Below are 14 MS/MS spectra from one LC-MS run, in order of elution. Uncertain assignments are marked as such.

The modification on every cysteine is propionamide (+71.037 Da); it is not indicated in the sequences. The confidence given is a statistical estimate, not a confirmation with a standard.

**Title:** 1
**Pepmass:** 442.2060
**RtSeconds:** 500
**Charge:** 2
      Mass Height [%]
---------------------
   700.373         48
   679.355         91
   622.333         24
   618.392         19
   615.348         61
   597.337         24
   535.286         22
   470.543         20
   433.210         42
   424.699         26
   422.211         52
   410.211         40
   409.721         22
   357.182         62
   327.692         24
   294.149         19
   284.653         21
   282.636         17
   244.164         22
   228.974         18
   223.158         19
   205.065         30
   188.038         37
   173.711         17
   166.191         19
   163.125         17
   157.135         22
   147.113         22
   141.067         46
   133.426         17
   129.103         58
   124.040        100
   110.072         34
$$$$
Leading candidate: GM[Oxidation]GSLGAM[Oxidation]K (prob. 99%)
Molecular formula: C34H62N10O13S2 | Backbone bonds with an ion: 6 of 8
Fragment ions: 129.103: y1-H2O+, 141.067: b2-CH4SO+, 147.113: y1+, 205.065: b2+, 294.149: y2+, 422.211: y4+, 535.286: y5+, 615.348: y7-CH4SO+, 622.333: y6+, 679.355: y7+

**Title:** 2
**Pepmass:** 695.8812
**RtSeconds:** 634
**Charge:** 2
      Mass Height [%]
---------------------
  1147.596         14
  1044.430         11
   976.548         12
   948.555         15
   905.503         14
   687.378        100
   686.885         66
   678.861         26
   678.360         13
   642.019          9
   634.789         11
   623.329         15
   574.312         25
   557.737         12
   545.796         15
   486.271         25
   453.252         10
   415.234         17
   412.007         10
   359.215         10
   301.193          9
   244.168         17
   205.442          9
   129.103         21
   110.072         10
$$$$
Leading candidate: QLREQIHAGGGPK (prob. 90%)
Molecular formula: C59H99N21O18 | Backbone bonds with an ion: 5 of 12
Fragment ions: 110.072: imm H, 129.103: y1-H2O+, 244.168: y2+, 301.193: y3+, 415.234: y5+, 453.252: b7++, 486.271: y6+, 545.796: b10++, 574.312: b11++, 623.329: y7+, 686.885: precursor-H2O++, 687.378: precursor-NH3++, 905.503: b7+, 976.548: b8+, 1147.596: b11+

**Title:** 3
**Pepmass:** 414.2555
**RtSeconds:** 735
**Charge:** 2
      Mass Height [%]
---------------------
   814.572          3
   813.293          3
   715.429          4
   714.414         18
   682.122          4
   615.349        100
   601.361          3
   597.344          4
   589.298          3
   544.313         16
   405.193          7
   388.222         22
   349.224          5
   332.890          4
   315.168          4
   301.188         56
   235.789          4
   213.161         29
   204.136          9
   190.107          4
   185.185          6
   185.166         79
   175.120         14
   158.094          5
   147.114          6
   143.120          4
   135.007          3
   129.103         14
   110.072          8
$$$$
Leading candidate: IVAGVSPGK (prob. 99%)
Molecular formula: C37H66N10O11 | Backbone bonds with an ion: 7 of 8
Fragment ions: 129.103: y1-H2O+, 147.114: y1+, 185.166: a2+, 204.136: y2+, 213.161: b2+, 301.188: y3+, 315.168: AGVS internal, 388.222: y4+, 544.313: y6+, 597.344: y7-H2O+, 615.349: y7+, 714.414: y8+

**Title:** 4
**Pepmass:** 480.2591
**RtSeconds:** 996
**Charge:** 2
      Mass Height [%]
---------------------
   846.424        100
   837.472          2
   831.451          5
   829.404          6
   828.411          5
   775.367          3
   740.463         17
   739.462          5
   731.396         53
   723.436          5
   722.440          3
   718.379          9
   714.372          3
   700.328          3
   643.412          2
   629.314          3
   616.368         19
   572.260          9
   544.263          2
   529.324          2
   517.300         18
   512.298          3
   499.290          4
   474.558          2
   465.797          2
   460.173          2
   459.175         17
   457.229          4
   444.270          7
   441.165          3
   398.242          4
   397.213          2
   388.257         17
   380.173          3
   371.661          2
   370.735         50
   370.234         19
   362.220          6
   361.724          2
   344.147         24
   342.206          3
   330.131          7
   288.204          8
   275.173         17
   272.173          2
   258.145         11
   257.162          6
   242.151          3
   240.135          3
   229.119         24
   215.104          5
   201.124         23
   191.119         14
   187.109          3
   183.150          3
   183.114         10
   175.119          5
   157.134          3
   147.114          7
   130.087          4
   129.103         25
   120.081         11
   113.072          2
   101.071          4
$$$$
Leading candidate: IDDVELQK (prob. 99%)
Molecular formula: C41H70N10O16 | Backbone bonds with an ion: 7 of 7
Fragment ions: 101.071: imm Q, 129.103: y1-H2O+, 130.087: y1-NH3+, 147.114: y1+, 187.109: DV-CO internal, 201.124: a2+, 215.104: DV internal, 229.119: b2+, 242.151: LQ internal, 257.162: y2-H2O+, 258.145: y2-NH3+, 275.173: y2+, 330.131: DDV internal, 342.206: VEL internal, 344.147: b3+, 388.257: y3+, 457.229: DVEL internal, 459.175: DDVE internal, 499.290: y4-H2O+, 517.300: y4+, 544.263: a5+, 572.260: b5+, 616.368: y5+, 714.372: y6-NH3+, 731.396: y6+, 828.411: y7-H2O+, 829.404: y7-NH3+, 846.424: y7+

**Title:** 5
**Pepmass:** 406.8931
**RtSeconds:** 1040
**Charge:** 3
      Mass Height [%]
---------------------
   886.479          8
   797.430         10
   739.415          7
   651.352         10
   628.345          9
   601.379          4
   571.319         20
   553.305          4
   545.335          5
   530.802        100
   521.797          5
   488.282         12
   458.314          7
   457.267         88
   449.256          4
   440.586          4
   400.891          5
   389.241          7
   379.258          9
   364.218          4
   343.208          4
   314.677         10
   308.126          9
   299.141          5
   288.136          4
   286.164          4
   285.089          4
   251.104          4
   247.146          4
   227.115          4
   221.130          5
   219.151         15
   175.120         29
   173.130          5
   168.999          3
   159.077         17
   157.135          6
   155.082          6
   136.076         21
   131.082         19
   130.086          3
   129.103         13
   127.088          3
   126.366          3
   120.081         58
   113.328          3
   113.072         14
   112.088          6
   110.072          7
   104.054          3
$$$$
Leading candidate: GTFVSRPALDR (prob. 98%)
Molecular formula: C53H87N17O16 | Backbone bonds with an ion: 5 of 10
Fragment ions: 112.088: imm R-NH3, 120.081: imm F, 131.082: a2+, 159.077: b2+, 175.120: y1+, 219.151: FV-CO internal, 247.146: FV internal, 286.164: y5++, 288.136: b3-H2O+, 343.208: VSR internal, 364.218: y6++, 400.891: precursor-H2O+++, 457.267: y8++, 521.797: y9-H2O++, 530.802: y9++, 571.319: y5+, 797.430: y7-NH3+

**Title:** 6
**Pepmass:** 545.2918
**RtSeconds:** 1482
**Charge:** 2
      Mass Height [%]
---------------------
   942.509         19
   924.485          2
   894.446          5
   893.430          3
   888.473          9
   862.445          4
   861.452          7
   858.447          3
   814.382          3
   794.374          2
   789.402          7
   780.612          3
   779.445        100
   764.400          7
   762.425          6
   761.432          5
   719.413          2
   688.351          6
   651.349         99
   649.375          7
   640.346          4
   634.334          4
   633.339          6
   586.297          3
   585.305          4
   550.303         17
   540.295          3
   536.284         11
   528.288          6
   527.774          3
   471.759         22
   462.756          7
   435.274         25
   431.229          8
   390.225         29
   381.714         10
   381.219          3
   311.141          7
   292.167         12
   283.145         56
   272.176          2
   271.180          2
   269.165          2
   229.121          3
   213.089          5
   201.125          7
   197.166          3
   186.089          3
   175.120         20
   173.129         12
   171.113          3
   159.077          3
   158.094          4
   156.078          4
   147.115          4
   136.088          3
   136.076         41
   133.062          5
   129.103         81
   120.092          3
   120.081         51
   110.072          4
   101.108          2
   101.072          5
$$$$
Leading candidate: FYKTDFLR (prob. 99%)
Molecular formula: C53H76N12O13 | Backbone bonds with an ion: 6 of 7
Fragment ions: 101.108: imm K, 120.081: imm F, 136.076: imm Y, 158.094: y1-NH3+, 175.120: y1+, 271.180: y2-NH3+, 283.145: a2+, 292.167: YK internal, 311.141: b2+, 381.219: y6-H2O++, 381.714: y6-NH3++, 390.225: y6++, 435.274: y3+, 462.756: y7-H2O++, 471.759: y7++, 536.284: precursor-H2O++, 550.303: y4+, 633.339: y5-H2O+, 651.349: y5+, 761.432: y6-H2O+, 762.425: y6-NH3+, 779.445: y6+, 942.509: y7+

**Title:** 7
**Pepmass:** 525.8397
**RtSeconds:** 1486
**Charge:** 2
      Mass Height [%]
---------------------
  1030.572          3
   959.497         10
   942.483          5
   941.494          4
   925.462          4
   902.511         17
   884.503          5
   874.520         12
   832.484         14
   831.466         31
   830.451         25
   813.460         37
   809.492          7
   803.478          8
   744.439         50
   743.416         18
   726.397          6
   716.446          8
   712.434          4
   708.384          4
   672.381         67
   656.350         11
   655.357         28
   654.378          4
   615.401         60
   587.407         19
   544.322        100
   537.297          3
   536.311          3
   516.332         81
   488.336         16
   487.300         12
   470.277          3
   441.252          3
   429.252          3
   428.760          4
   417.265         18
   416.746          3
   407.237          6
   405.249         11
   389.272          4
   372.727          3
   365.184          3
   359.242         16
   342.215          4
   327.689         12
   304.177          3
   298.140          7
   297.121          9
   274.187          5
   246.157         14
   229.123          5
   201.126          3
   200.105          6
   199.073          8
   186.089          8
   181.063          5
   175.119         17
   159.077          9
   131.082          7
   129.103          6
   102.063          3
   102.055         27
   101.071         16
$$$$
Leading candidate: KIPPLIDVR (prob. 90%)
Molecular formula: C49H87N13O12 | Backbone bonds with an ion: 4 of 8
Fragment ions: 175.119: y1+, 274.187: y2+, 405.249: y7++, 712.434: y6+, 809.492: y7+

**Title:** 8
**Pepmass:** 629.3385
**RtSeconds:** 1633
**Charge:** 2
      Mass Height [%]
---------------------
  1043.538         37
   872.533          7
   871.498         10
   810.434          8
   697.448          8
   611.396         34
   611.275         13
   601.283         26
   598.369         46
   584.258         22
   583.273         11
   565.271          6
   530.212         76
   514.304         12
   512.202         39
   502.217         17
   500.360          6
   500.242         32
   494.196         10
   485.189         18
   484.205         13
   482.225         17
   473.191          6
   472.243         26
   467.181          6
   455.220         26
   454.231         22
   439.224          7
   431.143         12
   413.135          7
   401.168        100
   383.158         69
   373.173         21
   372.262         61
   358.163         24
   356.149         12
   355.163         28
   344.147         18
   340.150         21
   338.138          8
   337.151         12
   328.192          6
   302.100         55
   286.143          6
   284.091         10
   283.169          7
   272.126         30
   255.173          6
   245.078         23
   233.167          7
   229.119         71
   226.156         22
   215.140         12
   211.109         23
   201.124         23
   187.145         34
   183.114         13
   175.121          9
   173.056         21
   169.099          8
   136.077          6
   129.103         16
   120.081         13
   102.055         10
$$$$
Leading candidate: TLGDCVPVLNR (prob. 90%)
Molecular formula: C53H92N16O17S | Backbone bonds with an ion: 5 of 10
Fragment ions: 175.121: y1+, 187.145: a2+, 215.140: b2+, 598.369: y5+, 697.448: y6+, 871.498: y7+, 1043.538: y9+

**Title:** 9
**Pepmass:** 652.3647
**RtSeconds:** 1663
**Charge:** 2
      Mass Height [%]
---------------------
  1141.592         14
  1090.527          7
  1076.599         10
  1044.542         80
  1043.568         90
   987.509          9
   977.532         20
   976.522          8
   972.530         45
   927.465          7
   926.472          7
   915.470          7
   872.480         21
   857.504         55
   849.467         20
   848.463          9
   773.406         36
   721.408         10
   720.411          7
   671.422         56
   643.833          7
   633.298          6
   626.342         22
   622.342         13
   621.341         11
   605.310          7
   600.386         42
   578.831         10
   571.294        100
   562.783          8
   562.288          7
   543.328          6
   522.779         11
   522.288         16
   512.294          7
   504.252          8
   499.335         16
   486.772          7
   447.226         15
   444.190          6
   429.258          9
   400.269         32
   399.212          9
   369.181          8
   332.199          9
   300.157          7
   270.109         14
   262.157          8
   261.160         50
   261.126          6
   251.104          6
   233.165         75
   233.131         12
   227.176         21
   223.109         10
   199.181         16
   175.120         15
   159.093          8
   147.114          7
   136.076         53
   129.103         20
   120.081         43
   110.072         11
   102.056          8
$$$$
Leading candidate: FLADWATVPRK (prob. 99%)
Molecular formula: C62H94N16O15 | Backbone bonds with an ion: 9 of 10
Fragment ions: 120.081: imm F, 129.103: y1-H2O+, 147.114: y1+, 159.093: imm W, 233.165: a2+, 261.160: b2+, 300.157: LAD internal, 332.199: b3+, 400.269: y3+, 429.258: y7++, 444.190: ADWA internal, 447.226: b4+, 486.772: y8++, 499.335: y4+, 522.288: y9++, 578.831: y10++, 600.386: y5+, 671.422: y6+, 857.504: y7+, 972.530: y8+, 1043.568: y9+
Probably mixed in: LLVQQVYSPVR [z=2] - 175.120: y1+, 227.176: b2+, 621.341: y5+, 720.411: y6+, 848.463: y7+, 976.522: y8+

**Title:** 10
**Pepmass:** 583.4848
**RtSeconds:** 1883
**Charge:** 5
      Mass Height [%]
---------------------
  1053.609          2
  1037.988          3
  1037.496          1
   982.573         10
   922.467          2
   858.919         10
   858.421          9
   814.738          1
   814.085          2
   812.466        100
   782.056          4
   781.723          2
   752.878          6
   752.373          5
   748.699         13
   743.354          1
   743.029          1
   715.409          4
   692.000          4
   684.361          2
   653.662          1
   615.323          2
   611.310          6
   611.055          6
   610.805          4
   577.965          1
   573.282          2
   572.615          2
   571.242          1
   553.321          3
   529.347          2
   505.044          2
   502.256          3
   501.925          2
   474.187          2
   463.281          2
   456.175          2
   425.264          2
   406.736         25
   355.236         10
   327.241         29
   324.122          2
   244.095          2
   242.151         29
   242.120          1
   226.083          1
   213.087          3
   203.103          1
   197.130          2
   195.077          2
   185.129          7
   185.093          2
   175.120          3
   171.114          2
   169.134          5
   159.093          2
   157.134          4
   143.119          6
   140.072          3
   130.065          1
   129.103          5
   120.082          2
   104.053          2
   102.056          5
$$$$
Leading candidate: ETENPVGIDDKPDQRYWWMQLHR (prob. 99%)
Molecular formula: C129H189N37O39S | Backbone bonds with an ion: 12 of 22
Fragment ions: 102.056: a1+, 104.053: imm M, 159.093: imm W, 175.120: y1+, 203.103: a2+, 213.087: b2-H2O+, 425.264: y3+, 456.175: b4-H2O+, 474.187: b4+, 501.925: y10+++, 502.256: y10+++ M+1, 553.321: y4+, 571.242: b5+, 572.615: y12+++, 615.323: y13+++, 653.662: y14+++, 684.361: y5+, 692.000: y15+++, 748.699: y17+++, 752.373: y10++, 752.878: y10++ M+1, 781.723: y18+++, 782.056: y18+++ M+1, 814.085: y19+++, 858.421: y12++, 858.919: y12++ M+1, 922.467: y13++, 1037.496: y15++
Probably mixed in: LAGLPGEILQR [z=2] - 185.129: b2+, 242.151: b3+, 355.236: b4+, 529.347: y4+, 812.466: y7+, 982.573: y9+, 1053.609: y10+

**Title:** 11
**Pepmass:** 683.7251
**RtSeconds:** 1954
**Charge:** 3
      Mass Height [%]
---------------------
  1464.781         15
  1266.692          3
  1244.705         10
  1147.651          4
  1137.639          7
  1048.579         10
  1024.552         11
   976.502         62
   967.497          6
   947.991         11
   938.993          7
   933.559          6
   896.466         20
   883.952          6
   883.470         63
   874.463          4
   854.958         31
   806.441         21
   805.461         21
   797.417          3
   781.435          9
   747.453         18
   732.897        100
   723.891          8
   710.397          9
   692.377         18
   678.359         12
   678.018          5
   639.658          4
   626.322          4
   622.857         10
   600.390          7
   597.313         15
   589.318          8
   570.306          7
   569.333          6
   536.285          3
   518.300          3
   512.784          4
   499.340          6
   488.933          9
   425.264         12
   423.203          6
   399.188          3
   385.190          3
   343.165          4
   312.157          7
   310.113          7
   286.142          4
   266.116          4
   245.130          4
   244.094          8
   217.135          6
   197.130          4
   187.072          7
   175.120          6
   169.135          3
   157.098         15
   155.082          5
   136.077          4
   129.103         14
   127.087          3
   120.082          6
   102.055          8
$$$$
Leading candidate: GDHIIGVIPVDSVFTPVRK (prob. 99%)
Molecular formula: C94H153N25O26 | Backbone bonds with an ion: 11 of 18
Fragment ions: 120.082: imm F, 129.103: y1-H2O+, 310.113: b3+, 423.203: b4+, 499.340: y4+, 536.285: b5+, 600.390: y5+, 622.857: y11++, 692.377: b7+, 747.453: y6+, 805.461: b8+, 933.559: y8+, 1048.579: y9+, 1147.651: y10+, 1244.705: y11+

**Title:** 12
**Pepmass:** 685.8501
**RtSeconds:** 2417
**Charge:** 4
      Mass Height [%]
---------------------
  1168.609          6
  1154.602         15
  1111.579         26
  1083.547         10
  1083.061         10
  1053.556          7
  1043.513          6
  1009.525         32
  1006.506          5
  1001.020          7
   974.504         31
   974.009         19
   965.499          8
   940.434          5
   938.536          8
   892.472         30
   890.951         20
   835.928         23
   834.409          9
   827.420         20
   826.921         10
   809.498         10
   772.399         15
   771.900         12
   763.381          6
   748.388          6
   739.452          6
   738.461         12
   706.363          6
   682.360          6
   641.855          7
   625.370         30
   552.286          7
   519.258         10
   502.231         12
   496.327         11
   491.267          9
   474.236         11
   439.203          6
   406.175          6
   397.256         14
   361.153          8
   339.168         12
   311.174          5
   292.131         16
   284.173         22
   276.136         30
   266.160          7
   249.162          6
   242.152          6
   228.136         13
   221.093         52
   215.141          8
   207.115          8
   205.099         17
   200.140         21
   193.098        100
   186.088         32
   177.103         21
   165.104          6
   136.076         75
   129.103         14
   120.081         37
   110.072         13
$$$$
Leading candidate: GYANLGFAYLQMEKTDEAIEVLHK (prob. 99%)
Molecular formula: C124H190N30O38S | Backbone bonds with an ion: 20 of 23
Fragment ions: 110.072: imm H, 120.081: imm F, 129.103: y1-H2O+, 136.076: imm Y, 177.103: GF-CO internal, 186.088: AN internal, 193.098: a2+, 200.140: NL-CO internal, 205.099: GF internal, 221.093: b2+, 228.136: NL internal, 242.152: LQ internal, 266.160: y2-H2O+, 276.136: GFA internal, 284.173: y2+, 292.131: b3+, 397.256: y3+, 406.175: b4+, 439.203: GFAY internal, 491.267: a5+, 496.327: y4+, 502.231: b5-NH3+, 519.258: b5+, 625.370: y5+, 641.855: y11++, 738.461: y6+, 763.381: y13-NH3++, 771.900: y13++, 772.399: y13++ M+1, 809.498: y7+, 826.921: y14-H2O++, 827.420: y14-NH3++, 835.928: y14++, 892.472: y15++, 938.536: y8+, 940.434: b9-NH3+, 965.499: y16-NH3++, 974.009: y16++, 974.504: y16++ M+1, 1001.020: y17-NH3++, 1009.525: y17++, 1053.556: y9+, 1083.061: y18++, 1111.579: y19++, 1154.602: y10+

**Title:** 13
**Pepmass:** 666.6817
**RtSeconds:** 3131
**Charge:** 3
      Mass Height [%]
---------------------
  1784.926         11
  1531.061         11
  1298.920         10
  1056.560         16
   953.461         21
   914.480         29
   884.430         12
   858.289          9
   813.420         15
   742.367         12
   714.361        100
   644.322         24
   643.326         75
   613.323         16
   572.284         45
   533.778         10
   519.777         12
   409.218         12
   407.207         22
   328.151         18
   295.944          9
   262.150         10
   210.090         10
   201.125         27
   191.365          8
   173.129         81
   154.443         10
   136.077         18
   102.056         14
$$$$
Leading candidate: TVPETTLAEAASLAAYFSR (prob. 99%)
Molecular formula: C89H140N22O30 | Backbone bonds with an ion: 9 of 18
Fragment ions: 102.056: imm E, 136.077: imm Y, 173.129: a2+, 201.125: b2+, 262.150: y2+, 328.151: PET internal, 409.218: y3+, 519.777: y10-H2O++, 572.284: y4+, 613.323: PETTLA internal, 643.326: y5+, 714.361: y6+, 813.420: b8+, 914.480: y8+, 1056.560: y10+

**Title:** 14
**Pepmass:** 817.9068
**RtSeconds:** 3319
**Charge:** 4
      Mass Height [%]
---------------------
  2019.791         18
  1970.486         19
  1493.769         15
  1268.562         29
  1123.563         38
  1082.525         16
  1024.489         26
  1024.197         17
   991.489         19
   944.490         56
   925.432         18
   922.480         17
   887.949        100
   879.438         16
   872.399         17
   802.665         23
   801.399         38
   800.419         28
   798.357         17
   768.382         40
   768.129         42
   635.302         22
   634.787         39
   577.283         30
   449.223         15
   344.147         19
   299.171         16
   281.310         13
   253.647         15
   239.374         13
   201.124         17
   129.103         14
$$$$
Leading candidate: M[Oxidation]MIDRYVVEDLLGQLELSFKDGETHWK (prob. 50%); MM[Oxidation]IDRYVVEDLLGQLELSFKDGETHWK (prob. 40%)
Too few site-determining ions to place the modification firmly.
Fragment ions (best match): 129.103: y1-H2O+, 201.124: LS internal, 299.171: LGQ internal, 344.147: VED internal, 577.283: b9++, 634.787: b10++, 872.399: y7+, 879.438: y15-NH3++, 887.949: y15++, 925.432: b7+, 944.490: y16++, 1024.489: b8+, 1268.562: b10+

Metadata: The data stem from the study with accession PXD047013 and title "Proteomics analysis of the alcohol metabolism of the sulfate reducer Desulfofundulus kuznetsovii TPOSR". Origin (species): Desulfofundulus sp. TPOSR. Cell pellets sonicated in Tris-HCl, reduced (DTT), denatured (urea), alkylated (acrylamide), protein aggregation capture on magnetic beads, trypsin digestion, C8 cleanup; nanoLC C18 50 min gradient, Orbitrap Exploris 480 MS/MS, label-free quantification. Digestion: trypsin. The peptide ions were fragmented by HCD; the mass spectrometer was Orbitrap Exploris 480.